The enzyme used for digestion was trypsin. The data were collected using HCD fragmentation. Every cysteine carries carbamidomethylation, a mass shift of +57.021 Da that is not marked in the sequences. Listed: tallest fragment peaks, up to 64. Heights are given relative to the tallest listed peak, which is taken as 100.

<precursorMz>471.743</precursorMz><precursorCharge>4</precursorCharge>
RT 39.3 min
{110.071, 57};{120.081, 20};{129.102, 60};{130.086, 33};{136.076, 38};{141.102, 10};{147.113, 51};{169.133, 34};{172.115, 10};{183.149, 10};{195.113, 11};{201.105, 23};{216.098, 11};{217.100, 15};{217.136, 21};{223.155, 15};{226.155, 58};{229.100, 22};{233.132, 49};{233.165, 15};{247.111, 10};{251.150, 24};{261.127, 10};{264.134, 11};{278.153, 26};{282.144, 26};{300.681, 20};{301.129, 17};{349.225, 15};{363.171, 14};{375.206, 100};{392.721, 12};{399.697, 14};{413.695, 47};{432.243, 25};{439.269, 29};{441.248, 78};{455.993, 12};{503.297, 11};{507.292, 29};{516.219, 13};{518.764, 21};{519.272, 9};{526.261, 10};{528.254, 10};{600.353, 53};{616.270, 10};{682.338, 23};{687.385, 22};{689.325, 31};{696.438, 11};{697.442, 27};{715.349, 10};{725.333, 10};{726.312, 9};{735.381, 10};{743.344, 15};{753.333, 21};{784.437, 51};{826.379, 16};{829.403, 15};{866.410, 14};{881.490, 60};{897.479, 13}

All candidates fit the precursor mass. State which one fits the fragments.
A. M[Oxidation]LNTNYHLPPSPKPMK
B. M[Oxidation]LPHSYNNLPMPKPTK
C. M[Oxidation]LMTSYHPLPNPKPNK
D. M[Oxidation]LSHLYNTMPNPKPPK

Answer: A (M[Oxidation]LNTNYHLPPSPKPMK). How many b and y ions does each candidate match? 12 for A, 2 for B, 2 for C and 3 for D.

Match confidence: confident, 99%
Assigned peaks:
imm(H) 110.071
y1-H2O 129.102
y1-NH3 130.086
imm(Y) 136.076
y1 147.113
internal-PP 195.113
internal-PM-CO 201.105
internal-NT 216.098
internal-HL-CO 223.155
internal-PK 226.155
internal-PM 229.100
a2 233.132
internal-HL 251.150
b2 261.127
internal-PPS-H2O 264.134
y2 278.153
internal-PPS 282.144
y5(2+) 300.681
internal-YH 301.129
y3 375.206
y7(2+) 392.721
y8(2+) 441.248
y4 503.297
internal-PPSPK 507.292
internal-TNYH 516.219
b5-CH4SO 526.261
internal-NYHL 528.254
y5 600.353
y6 687.385
b6-CH4SO 689.325
y7 784.437
b7-CH4SO 826.379
y8 881.490